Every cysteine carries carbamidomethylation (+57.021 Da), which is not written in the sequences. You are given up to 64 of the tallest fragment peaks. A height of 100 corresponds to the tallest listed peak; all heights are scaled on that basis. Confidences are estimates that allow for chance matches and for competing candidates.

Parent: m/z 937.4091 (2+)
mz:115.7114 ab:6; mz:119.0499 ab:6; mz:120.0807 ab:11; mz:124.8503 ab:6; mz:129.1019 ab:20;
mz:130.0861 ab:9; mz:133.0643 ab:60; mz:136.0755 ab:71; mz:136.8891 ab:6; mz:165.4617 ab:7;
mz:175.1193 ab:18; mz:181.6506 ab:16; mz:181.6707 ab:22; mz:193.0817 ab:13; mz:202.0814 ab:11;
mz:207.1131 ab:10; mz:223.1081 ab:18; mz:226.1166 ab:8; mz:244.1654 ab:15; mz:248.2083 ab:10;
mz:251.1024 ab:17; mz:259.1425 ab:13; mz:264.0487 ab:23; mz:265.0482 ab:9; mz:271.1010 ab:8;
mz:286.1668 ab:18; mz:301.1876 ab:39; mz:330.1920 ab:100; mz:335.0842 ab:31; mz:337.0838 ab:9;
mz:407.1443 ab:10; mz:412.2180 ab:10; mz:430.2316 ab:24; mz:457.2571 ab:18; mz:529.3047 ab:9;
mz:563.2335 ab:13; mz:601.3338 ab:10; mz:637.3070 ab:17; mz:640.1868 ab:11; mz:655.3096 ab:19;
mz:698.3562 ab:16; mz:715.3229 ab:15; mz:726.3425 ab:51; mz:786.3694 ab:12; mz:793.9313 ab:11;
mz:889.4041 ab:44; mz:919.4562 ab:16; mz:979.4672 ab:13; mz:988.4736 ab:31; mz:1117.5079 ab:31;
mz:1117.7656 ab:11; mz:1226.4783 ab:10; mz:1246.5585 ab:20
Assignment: TTDLSHAYVEENSAYSS [90%]
Chemical formula: C79H116N20O33
Precursor error: +1.2 ppm
Share of listed intensity explained: 27%
Bond coverage: 7 of 16
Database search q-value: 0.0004
From protein: Arginine biosynthesis bifunctional protein ArgJ (argJ, P9WPZ3)
Position in protein: 388-404
Neutral mass: 1872.804 Da
Assignments:
136.0755  imm. Y
193.0817  y2+
655.3096  b6+
726.3425  b7+
889.4041  b8+
988.4736  b9+
1117.5079  b10+
1246.5585  b11+

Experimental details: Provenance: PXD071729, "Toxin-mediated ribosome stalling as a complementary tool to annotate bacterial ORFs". Species sampled: Mycobacterium tuberculosis H37Rv. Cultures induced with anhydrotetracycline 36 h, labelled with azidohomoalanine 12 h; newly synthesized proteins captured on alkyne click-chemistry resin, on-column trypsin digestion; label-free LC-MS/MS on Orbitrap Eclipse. Digestion protease: trypsin. The spectra were recorded on Orbitrap Eclipse.